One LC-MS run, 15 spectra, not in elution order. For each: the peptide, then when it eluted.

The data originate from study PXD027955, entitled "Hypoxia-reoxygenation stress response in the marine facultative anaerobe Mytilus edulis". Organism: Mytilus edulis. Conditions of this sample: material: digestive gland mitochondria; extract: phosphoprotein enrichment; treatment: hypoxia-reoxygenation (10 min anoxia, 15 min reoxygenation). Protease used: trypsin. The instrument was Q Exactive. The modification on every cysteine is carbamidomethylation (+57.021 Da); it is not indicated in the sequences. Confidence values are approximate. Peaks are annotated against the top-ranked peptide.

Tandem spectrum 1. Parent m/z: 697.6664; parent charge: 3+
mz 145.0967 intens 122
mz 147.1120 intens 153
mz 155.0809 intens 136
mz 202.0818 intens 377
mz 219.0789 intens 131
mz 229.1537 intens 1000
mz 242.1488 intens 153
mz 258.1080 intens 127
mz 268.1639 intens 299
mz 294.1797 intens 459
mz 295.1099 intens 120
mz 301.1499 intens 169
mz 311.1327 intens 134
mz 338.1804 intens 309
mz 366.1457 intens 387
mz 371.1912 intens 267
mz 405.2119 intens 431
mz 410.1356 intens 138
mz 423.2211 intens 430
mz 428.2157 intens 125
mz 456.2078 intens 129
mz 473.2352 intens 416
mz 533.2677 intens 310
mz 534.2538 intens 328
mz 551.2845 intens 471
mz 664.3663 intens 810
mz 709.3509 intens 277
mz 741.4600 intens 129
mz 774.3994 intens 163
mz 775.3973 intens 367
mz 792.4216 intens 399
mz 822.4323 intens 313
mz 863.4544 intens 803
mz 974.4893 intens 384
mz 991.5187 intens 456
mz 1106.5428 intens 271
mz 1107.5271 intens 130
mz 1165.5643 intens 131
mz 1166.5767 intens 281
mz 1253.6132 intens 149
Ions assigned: 147.1120 is y1; 294.1797 is y2; 423.2211 is y3; 551.2845 is y4; 664.3663 is y5; 792.4216 is y6; 863.4544 is y7; 991.5187 is y8; 1106.5428 is y9; 1253.6132 is y10; 473.2352 is b5; 405.2119 is y3-H2O; 533.2677 is y4-H2O; 534.2538 is y4-NH3; 775.3973 is y6-NH3; 974.4893 is y8-NH3; 155.0809 is b2-H2O; 456.2078 is b5-NH3; 145.0967 is a2; 202.0818 is internal SN; 219.0789 is internal AM[Oxidation]; 242.1488 is internal QI; 258.1080 is internal QE; 295.1099 is internal M[Oxidation]F; 301.1499 is internal SNV; 366.1457 is internal FAM[Oxidation]; 371.1912 is internal IQE; 410.1356 is internal M[Oxidation]FD
Best hit: ATSNVFAM[Oxidation]FDQAQIQEFK (confidence 99%)
RT: 112.2 min

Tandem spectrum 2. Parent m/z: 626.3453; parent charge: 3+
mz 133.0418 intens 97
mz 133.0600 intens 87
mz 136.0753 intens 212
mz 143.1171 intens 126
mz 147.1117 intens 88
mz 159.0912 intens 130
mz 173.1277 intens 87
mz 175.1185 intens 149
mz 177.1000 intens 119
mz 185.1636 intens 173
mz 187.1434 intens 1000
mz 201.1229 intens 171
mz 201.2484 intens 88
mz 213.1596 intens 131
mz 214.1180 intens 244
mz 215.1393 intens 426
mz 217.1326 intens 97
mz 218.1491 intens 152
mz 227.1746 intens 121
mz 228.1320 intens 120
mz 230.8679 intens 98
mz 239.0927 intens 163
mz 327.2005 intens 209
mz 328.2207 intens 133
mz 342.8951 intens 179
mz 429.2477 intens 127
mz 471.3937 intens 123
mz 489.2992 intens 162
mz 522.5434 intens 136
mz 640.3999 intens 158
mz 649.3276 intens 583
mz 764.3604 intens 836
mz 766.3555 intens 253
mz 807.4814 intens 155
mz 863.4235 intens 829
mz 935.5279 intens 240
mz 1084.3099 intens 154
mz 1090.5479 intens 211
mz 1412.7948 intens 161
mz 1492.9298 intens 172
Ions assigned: 147.1117 is y1; 218.1491 is y2; 489.2992 is y5; 649.3276 is y6; 764.3604 is y7; 863.4235 is y8; 1090.5479 is y11; 215.1393 is b2; 328.2207 is b3; 640.3999 is b6; 201.1229 is y2-NH3; 187.1434 is a2; 185.1636 is internal LV-CO; 213.1596 is internal LV; 214.1180 is internal VN; 227.1746 is internal IL; 228.1320 is internal GGI; 327.2005 is internal LVN; 133.0418 is imm C(cam)
Best hit: TILVNVFGGIVDCATVAK (confidence 99%)
RT: 133.8 min

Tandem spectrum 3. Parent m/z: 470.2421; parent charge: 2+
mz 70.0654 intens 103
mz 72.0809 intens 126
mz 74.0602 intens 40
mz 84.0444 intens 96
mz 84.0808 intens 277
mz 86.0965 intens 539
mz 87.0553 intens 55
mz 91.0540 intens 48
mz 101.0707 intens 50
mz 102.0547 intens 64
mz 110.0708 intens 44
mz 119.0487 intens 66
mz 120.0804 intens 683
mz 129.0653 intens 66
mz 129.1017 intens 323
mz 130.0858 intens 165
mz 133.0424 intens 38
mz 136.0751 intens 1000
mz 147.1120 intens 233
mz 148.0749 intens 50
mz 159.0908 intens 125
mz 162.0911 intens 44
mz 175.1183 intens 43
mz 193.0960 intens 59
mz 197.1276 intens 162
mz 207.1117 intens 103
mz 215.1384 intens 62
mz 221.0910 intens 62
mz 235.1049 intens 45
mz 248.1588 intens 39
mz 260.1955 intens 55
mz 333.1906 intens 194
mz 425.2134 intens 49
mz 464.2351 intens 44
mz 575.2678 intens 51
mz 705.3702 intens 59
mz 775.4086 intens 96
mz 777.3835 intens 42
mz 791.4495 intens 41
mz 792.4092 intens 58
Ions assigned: 147.1120 is y1; 248.1588 is y2; 464.2351 is y4; 705.3702 is y6; 792.4092 is y7; 235.1049 is b2; 129.1017 is y1-H2O; 130.0858 is y1-NH3; 575.2678 is y5-NH3; 207.1117 is a2; 74.0602 is imm T; 84.0444 is imm E-H2O; 84.0808 is imm K-NH3; 86.0965 is imm L/I; 101.0707 is imm Q; 102.0547 is imm E; 120.0804 is imm F
Best hit: FSLQSETK (confidence 99%)
RT: 45.0 min

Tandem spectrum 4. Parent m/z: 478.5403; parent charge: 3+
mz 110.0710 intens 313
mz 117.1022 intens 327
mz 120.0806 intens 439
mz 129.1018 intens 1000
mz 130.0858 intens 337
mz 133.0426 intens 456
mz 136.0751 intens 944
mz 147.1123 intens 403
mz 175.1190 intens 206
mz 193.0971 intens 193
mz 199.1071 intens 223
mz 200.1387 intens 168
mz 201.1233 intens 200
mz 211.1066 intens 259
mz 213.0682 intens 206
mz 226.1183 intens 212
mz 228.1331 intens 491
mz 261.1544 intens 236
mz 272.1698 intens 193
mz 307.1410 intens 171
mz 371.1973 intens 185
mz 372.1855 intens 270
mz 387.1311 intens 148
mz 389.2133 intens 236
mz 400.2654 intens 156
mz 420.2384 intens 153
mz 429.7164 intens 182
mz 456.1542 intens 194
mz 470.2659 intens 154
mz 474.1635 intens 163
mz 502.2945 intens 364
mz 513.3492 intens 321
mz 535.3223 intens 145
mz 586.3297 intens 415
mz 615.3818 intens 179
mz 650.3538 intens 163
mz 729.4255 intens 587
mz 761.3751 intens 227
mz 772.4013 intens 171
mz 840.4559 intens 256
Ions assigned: 147.1123 is y1; 535.3223 is y4; 650.3538 is y5; 387.1311 is b3; 474.1635 is b4; 129.1018 is y1-H2O; 130.0858 is y1-NH3; 456.1542 is b4-H2O; 133.0426 is a1; 136.0751 is imm Y
Best hit: CPESM[Oxidation]YDIM[Oxidation]KK (confidence 99%)
RT: 30.6 min

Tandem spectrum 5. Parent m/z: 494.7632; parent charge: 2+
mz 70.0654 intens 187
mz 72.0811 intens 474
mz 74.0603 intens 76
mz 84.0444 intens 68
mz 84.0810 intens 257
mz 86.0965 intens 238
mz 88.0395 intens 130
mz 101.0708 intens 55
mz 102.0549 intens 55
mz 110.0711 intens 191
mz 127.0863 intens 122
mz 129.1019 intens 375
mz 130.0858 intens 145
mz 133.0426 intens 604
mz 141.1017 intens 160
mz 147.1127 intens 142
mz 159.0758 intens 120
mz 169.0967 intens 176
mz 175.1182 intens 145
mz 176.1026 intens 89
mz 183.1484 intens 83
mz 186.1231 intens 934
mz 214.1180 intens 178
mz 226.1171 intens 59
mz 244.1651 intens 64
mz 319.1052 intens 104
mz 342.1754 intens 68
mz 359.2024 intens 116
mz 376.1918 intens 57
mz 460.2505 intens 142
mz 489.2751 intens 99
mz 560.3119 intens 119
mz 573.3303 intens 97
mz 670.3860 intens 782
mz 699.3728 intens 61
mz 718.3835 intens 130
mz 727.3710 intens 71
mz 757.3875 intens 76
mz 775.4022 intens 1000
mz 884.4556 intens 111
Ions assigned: 175.1182 is y1; 376.1918 is y3; 489.2751 is y4; 560.3119 is y5; 718.3835 is y7; 775.4022 is y8; 214.1180 is b2; 757.3875 is y8-H2O; 186.1231 is a2; 159.0758 is internal GT; 72.0811 is imm V; 74.0603 is imm T; 86.0965 is imm L/I
Best hit: NVGGTALSNR (confidence 99%)
RT: 24.0 min

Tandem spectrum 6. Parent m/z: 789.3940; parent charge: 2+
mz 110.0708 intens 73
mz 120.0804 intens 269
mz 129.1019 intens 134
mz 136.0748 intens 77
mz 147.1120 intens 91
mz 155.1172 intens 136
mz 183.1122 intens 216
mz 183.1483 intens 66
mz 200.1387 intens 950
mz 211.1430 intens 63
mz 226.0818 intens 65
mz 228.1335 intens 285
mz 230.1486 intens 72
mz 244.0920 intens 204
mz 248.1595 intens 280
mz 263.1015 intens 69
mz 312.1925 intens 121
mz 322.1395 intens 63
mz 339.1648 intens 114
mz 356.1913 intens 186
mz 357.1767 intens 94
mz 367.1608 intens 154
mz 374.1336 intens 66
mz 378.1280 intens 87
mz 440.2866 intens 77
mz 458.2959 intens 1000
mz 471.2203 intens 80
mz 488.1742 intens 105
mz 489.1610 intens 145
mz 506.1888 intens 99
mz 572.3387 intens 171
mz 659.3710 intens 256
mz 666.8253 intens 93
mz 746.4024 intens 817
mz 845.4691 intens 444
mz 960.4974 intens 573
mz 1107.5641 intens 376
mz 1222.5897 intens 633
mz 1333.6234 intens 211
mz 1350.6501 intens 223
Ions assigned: 147.1120 is y1; 248.1595 is y2; 458.2959 is y4; 572.3387 is y5; 659.3710 is y6; 746.4024 is y7; 845.4691 is y8; 960.4974 is y9; 1107.5641 is y10; 1222.5897 is y11; 1350.6501 is y12; 228.1335 is b2; 356.1913 is b3; 471.2203 is b4; 129.1019 is y1-H2O; 230.1486 is y2-H2O; 440.2866 is y4-H2O; 1333.6234 is y12-NH3; 666.8253 is y12-H2O++; 339.1648 is b3-NH3; 200.1387 is a2; 183.1483 is internal PL-CO; 211.1430 is internal PL; 244.0920 is internal QD; 263.1015 is internal DF; 312.1925 is internal PLT; 357.1767 is internal LQD; 378.1280 is internal DFD; 506.1888 is internal QDFD; 120.0804 is imm F
Best hit: NLQDFDVSSNPLTK (confidence 99%)
RT: 97.9 min

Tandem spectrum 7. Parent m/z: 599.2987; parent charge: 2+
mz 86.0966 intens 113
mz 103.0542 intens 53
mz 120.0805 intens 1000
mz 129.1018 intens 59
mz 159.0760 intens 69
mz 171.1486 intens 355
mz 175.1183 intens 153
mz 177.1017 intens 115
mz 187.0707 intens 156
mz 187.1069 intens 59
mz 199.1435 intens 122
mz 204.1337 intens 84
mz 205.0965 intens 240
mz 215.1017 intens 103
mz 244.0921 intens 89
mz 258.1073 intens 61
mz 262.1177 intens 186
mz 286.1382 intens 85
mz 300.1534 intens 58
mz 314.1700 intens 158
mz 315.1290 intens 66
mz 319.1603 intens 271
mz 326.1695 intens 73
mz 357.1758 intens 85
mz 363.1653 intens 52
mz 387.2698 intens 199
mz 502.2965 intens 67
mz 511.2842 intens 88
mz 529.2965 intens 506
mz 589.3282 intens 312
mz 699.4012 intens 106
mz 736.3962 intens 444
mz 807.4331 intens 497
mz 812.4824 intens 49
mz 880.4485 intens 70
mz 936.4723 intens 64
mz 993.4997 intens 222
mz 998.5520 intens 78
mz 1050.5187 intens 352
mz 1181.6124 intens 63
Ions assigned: 175.1183 is y1; 387.2698 is y3; 502.2965 is y4; 589.3282 is y5; 736.3962 is y6; 807.4331 is y7; 936.4723 is y8; 993.4997 is y9; 1050.5187 is y10; 205.0965 is b2; 262.1177 is b3; 177.1017 is a2; 159.0760 is internal GE-CO; 187.0707 is internal GE; 187.1069 is internal DV-CO; 215.1017 is internal DV; 244.0921 is internal GGE; 258.1073 is internal GEA; 315.1290 is internal GGEA; 86.0966 is imm L/I; 120.0805 is imm F
Best hit: FGGEAFSDVLR (confidence 99%)
Likely interfering peptide: VVDALGIPIDGK (2+, m/z 598.85): 199.1435 is b2; 204.1337 is y2; 314.1700 is b3; 319.1603 is y3; 529.2965 is y5; 699.4012 is y7; 812.4824 is y8; 998.5520 is y10
RT: 95.8 min

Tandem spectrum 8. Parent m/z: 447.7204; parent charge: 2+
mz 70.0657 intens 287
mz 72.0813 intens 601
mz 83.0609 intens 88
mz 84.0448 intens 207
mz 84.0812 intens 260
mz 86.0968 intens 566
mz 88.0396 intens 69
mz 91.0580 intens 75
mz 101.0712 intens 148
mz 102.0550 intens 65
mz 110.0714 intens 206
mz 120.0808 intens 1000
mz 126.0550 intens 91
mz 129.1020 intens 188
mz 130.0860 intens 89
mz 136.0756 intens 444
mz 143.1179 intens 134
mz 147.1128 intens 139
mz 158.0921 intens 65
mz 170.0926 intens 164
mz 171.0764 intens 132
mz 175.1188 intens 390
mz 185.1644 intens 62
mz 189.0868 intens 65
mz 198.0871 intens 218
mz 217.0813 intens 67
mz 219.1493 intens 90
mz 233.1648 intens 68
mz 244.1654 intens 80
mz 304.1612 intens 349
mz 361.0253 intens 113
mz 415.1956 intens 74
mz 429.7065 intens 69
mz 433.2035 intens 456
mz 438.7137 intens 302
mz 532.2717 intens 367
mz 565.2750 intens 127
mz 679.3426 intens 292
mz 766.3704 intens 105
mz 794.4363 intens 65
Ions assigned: 175.1188 is y1; 304.1612 is y2; 433.2035 is y3; 532.2717 is y4; 679.3426 is y5; 766.3704 is y6; 158.0921 is y1-NH3; 415.1956 is y3-H2O; 198.0871 is b2-H2O; 101.0712 is a1; 438.7137 is precursor-H2O++; 72.0813 is imm V; 84.0448 is imm E-H2O; 102.0550 is imm E; 120.0808 is imm F
Best hit: QSFVEER (confidence 99%)
RT: 33.4 min

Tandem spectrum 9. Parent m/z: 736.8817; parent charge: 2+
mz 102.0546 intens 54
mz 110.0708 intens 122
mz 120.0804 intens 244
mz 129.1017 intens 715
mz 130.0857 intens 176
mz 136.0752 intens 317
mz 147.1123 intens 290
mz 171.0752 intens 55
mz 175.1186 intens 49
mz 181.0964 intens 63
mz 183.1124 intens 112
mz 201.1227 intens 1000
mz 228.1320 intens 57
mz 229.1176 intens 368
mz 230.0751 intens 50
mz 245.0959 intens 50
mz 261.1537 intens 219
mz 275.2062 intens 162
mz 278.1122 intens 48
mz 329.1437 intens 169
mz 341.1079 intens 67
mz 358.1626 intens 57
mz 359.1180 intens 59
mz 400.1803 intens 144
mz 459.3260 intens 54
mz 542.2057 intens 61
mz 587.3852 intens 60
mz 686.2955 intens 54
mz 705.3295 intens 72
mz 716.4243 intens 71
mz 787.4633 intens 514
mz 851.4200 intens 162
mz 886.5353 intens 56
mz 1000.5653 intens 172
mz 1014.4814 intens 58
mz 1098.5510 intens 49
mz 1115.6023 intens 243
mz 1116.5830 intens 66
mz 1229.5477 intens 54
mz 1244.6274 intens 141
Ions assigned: 147.1123 is y1; 275.2062 is y2; 459.3260 is y4; 587.3852 is y5; 716.4243 is y6; 787.4633 is y7; 886.5353 is y8; 1000.5653 is y9; 1115.6023 is y10; 1244.6274 is y11; 229.1176 is b2; 358.1626 is b3; 686.2955 is b6; 129.1017 is y1-H2O; 130.0857 is y1-NH3; 201.1227 is a2; 230.0751 is internal DN; 329.1437 is internal DNV; 341.1079 is internal EDN-H2O; 359.1180 is internal EDN; 400.1803 is internal DNVA; 102.0546 is imm E
Best hit: DLEDNVAEQAIKK (confidence 99%)
RT: 69.1 min

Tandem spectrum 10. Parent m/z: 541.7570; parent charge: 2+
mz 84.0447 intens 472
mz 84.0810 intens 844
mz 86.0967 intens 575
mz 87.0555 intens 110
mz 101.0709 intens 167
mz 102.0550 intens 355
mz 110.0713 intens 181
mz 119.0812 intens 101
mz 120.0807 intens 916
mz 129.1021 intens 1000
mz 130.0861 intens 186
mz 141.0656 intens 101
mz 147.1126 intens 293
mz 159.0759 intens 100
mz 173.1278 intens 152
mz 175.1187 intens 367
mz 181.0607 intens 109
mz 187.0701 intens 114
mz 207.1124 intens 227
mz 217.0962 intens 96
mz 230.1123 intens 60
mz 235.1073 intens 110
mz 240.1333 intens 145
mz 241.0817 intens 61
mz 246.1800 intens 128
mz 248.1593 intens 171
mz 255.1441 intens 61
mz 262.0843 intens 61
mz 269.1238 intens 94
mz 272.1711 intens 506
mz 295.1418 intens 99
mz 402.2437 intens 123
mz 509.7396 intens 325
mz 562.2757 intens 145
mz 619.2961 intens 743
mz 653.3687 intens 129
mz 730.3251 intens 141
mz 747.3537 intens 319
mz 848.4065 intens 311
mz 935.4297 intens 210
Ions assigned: 175.1187 is y1; 402.2437 is y3; 562.2757 is y4; 619.2961 is y5; 747.3537 is y6; 848.4065 is y7; 935.4297 is y8; 235.1073 is b2; 730.3251 is y6-NH3; 217.0962 is b2-H2O; 207.1124 is a2; 84.0447 is imm Q-NH3; 101.0709 is imm Q; 120.0807 is imm F
Best hit: FSTQGCVQR (confidence 99%)
RT: 27.4 min

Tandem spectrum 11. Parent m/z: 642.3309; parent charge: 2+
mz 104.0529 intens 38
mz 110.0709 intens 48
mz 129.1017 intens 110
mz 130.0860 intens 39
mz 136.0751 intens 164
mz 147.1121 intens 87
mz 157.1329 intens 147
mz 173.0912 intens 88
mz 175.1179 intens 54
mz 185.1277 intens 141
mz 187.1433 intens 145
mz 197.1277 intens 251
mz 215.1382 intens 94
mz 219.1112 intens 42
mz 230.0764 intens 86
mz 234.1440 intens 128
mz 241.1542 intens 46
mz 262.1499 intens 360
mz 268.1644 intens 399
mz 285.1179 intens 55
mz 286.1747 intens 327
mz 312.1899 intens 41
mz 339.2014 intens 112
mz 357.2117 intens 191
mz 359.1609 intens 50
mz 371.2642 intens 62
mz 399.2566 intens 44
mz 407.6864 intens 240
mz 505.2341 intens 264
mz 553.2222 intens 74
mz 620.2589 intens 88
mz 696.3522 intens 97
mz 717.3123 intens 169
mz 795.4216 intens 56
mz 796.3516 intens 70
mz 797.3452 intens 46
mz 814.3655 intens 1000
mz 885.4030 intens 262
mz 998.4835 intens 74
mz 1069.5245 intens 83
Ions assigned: 175.1179 is y1; 262.1499 is y2; 505.2341 is y5; 620.2589 is y6; 717.3123 is y7; 359.1609 is y7++; 814.3655 is y8; 407.6864 is y8++; 885.4030 is y9; 998.4835 is y10; 1069.5245 is y11; 215.1382 is b2; 286.1747 is b3; 399.2566 is b4; 796.3516 is y8-H2O; 797.3452 is y8-NH3; 197.1277 is b2-H2O; 268.1644 is b3-H2O; 187.1433 is a2; 371.2642 is a4; 157.1329 is internal AL-CO; 173.0912 is internal TA; 185.1277 is internal AL; 357.2117 is internal TALA; 553.2222 is internal PPDGAD
Best hit: ITALAPPDGADSR (confidence 99%)
RT: 58.0 min

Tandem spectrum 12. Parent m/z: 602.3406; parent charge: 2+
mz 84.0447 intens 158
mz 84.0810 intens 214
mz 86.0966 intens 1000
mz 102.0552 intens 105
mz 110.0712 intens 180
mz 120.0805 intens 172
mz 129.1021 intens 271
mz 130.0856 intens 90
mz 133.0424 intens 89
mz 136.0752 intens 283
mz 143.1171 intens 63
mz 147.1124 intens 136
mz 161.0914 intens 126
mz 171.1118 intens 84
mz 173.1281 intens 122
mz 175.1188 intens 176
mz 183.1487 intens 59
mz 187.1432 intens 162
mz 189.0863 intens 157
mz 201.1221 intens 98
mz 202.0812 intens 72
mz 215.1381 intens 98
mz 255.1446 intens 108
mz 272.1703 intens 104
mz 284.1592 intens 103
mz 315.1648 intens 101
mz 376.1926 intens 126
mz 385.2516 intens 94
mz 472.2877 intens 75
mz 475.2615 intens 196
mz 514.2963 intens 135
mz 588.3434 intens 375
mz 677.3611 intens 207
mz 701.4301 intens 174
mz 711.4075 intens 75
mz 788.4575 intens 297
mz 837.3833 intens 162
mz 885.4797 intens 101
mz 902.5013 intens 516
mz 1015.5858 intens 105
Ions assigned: 175.1188 is y1; 376.1926 is y3; 475.2615 is y4; 588.3434 is y5; 701.4301 is y6; 788.4575 is y7; 902.5013 is y8; 1015.5858 is y9; 189.0863 is b2; 885.4797 is y8-NH3; 284.1592 is b3-H2O; 711.4075 is b7-H2O; 161.0914 is a2; 173.1281 is internal SI-CO; 201.1221 is internal SI; 202.0812 is internal NS; 315.1648 is internal SIN; 86.0966 is imm L/I
Best hit: TSINSLLVNSR (confidence 99%)
RT: 74.7 min

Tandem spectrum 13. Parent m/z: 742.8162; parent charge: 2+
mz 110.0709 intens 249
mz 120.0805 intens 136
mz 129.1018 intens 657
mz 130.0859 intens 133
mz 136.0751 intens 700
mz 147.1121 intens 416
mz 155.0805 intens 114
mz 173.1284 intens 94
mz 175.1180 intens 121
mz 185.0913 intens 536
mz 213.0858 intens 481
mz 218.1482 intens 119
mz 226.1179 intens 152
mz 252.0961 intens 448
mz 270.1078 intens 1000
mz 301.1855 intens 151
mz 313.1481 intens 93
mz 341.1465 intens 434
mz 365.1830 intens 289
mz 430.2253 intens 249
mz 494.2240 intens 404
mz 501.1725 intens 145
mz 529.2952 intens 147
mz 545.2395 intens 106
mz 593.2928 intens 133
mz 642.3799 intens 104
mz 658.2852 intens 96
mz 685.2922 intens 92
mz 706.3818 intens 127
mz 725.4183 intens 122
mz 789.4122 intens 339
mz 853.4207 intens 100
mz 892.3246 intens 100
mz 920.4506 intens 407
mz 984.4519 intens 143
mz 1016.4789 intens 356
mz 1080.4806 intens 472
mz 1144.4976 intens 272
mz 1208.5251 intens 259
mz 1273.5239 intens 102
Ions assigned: 147.1121 is y1; 218.1482 is y2; 365.1830 is y3; 494.2240 is y4; 593.2928 is y5; 706.3818 is y6; 853.4207 is y7; 984.4519 is y8; 1144.4976 is y9; 685.2922 is y12++; 213.0858 is b2; 270.1078 is b3; 341.1465 is b4; 501.1725 is b5; 892.3246 is b8; 129.1018 is y1-H2O; 130.0859 is y1-NH3; 301.1855 is y3-CH4SO; 430.2253 is y4-CH4SO; 529.2952 is y5-CH4SO; 642.3799 is y6-CH4SO; 789.4122 is y7-CH4SO; 920.4506 is y8-CH4SO; 1080.4806 is y9-CH4SO; 252.0961 is b3-H2O; 185.0913 is a2; 313.1481 is a4; 155.0805 is internal PG; 226.1179 is internal PGA
Best hit: DPGACMM[Oxidation]LVEM[Oxidation]AK (confidence 85%); DPGACM[Oxidation]MLVEM[Oxidation]AK (confidence 10%)
Same sequence; the site is what is uncertain.
RT: 76.9 min

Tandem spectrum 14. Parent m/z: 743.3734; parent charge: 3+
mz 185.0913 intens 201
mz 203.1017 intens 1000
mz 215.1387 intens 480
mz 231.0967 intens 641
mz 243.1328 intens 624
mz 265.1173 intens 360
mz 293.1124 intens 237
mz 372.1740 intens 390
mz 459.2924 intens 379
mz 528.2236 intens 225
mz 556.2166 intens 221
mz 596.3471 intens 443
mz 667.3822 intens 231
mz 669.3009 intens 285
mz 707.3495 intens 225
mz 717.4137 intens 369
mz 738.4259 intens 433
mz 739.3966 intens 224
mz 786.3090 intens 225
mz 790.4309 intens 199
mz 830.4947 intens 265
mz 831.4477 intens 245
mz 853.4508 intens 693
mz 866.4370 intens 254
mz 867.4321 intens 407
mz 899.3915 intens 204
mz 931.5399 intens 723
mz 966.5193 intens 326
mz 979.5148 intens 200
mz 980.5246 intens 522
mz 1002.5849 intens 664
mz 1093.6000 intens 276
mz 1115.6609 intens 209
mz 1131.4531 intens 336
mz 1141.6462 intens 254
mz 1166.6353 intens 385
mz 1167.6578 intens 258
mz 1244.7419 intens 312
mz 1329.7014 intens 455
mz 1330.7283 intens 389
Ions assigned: 459.2924 is y4; 596.3471 is y5; 667.3822 is y6; 738.4259 is y7; 853.4508 is y8; 966.5193 is y9; 1166.6353 is y11; 1329.7014 is y12; 790.4309 is y14++; 231.0967 is b2; 786.3090 is b7; 899.3915 is b8; 203.1017 is a2
Best hit: TESEMAHLYSLLDAAHAQLK (confidence 99%)
RT: 117.6 min

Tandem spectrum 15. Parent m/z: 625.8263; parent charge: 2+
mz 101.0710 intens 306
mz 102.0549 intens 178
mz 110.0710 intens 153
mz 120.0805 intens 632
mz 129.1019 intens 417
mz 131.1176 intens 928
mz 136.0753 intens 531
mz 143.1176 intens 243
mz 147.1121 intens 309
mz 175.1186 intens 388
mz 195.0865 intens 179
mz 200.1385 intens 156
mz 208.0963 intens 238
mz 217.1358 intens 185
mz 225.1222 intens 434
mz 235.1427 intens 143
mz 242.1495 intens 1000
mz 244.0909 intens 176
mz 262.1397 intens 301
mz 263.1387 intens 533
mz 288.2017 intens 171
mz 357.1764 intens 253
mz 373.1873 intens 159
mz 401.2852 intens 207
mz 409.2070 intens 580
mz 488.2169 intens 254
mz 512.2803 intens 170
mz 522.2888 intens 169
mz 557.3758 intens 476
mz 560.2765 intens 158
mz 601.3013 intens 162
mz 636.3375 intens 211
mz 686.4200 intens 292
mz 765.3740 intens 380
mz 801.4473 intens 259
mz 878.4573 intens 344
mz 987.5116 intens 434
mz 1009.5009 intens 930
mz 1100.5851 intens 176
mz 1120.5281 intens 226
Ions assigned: 147.1121 is y1; 262.1397 is y2; 409.2070 is y3; 522.2888 is y4; 636.3375 is y5; 765.3740 is y6; 878.4573 is y7; 1009.5009 is y8; 242.1495 is b2; 373.1873 is b3; 129.1019 is y1-H2O; 1120.5281 is y9-NH3; 560.2765 is y9-H2O++; 225.1222 is b2-NH3; 244.0909 is internal EN; 357.1764 is internal LEN; 488.2169 is internal MLEN; 101.0710 is imm Q; 102.0549 is imm E; 120.0805 is imm F
Best hit: LQMLENIFDK (confidence 99%)
RT: 112.6 min